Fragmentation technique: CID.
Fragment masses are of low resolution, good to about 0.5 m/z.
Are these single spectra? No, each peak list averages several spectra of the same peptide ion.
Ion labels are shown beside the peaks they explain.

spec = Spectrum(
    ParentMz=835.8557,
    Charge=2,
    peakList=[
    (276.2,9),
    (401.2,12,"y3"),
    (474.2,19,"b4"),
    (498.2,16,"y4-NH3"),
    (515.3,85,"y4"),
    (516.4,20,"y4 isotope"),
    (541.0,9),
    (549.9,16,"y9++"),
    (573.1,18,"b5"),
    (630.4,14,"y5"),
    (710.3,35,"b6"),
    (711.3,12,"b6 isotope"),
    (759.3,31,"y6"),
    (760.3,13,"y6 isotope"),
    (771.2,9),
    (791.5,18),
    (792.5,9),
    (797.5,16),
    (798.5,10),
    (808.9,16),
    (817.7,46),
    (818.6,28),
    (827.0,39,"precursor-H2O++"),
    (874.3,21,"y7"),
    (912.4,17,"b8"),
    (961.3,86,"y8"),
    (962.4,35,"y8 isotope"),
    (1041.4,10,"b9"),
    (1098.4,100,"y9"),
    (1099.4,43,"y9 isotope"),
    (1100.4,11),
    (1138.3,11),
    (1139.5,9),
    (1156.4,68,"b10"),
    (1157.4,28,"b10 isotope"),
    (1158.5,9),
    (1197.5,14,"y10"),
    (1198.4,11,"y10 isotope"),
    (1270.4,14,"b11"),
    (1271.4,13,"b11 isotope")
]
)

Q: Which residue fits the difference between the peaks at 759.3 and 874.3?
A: The residue mass of aspartate (D) is 115.0, which matches the gap of 115.0.

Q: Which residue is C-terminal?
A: R, that is, arginine.

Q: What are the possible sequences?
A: Q[-17.0265]SFQVHSDEDNPER (prob. 99%)

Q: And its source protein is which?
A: LYR motif-containing protein 9 (Lyrm9, B2RZD7), residues 42 to 55.